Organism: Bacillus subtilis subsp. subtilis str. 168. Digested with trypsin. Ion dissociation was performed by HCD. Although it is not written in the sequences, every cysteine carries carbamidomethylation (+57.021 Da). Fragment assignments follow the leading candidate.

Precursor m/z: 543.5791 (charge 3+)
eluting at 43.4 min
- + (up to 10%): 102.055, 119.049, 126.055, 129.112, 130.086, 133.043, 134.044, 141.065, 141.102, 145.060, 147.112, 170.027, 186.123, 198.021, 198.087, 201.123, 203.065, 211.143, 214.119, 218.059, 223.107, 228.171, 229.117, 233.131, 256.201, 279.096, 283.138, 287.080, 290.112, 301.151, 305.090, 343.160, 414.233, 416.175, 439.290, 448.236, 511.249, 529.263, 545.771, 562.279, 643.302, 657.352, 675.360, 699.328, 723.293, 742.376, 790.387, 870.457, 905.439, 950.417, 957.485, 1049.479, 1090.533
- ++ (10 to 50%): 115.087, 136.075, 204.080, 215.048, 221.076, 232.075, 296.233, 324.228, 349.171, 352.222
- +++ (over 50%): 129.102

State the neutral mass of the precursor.
1627.715 Da, i.e. (m/z − 1.00728) × 3.

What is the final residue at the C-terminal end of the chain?
Residue: asparagine (N).

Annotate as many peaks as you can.
134.044 is y1 | 221.076 is y2 | 349.171 is y3 | 448.236 is y4 | 562.279 is y5 | 675.360 is y6 | 790.387 is y7 | 1090.533 is y10 | 545.771 is y10²⁺ | 699.328 is y13²⁺ | 232.075 is b2 | 203.065 is y2-H2O | 657.352 is y6-H2O | 204.080 is a2 | 287.080 is int CGS-H2O | 301.151 is int N[+0.9840]GK | 305.090 is int CGS | 343.160 is int DIN | 414.233 is int GKDI | 416.175 is int N[+0.9840]GKD | 133.043 is C(cam) immonium | 136.075 is Y immonium

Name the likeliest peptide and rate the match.
- ACGSYN[+0.9840]GKDINVKSN[+0.9840] [0.98]

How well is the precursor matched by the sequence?
Calc. m/z 543.5789, error +0.4 ppm.

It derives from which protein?
Large ribosomal subunit protein bL32 (rpmF, O34687), residues 45 to 59.